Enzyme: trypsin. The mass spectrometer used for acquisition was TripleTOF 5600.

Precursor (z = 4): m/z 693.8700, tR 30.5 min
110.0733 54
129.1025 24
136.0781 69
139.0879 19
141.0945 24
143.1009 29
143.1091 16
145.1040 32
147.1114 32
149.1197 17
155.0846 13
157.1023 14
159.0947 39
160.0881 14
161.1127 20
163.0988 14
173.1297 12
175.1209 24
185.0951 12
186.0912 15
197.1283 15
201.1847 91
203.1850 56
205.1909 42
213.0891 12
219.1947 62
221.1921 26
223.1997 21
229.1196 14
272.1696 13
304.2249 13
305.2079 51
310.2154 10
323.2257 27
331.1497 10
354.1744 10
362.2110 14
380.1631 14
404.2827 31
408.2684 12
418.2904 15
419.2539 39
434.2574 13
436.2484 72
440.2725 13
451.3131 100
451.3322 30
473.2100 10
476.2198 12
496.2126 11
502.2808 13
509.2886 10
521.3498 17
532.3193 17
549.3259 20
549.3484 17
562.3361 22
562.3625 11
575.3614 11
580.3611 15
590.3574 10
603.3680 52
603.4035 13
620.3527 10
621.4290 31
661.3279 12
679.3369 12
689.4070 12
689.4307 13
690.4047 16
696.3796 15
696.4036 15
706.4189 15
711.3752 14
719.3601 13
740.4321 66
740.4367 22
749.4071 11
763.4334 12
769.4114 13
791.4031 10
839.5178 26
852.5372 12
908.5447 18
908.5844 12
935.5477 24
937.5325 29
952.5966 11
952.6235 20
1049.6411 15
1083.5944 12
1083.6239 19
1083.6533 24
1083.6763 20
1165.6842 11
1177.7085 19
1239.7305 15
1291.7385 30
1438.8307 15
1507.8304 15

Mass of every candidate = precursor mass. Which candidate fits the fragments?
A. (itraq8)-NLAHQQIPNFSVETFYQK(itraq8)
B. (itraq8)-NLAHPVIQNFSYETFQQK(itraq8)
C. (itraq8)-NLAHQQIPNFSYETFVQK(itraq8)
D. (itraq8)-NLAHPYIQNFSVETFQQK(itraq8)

It's B: (itraq8)-NLAHPVIQNFSYETFQQK(itraq8). Match counts for b and y ions: 4 for A, 9 for B, 4 for C and 4 for D.

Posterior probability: 0.90
Fragment ions: immonium H = 110.0733 | immonium Y = 136.0781 | int PVI = 310.2154 | b4-NH3++ = 362.2110 | b1 = 419.2539 | y1 = 451.3131 | b3 = 603.3680 | y3-NH3 = 690.4047 | b4 = 740.4367 | b11++ = 763.4334 | y5-H2O = 937.5325 | b7 = 1049.6411 | b8 = 1177.7085 | b9 = 1291.7385 | b10 = 1438.8307 | b11-H2O = 1507.8304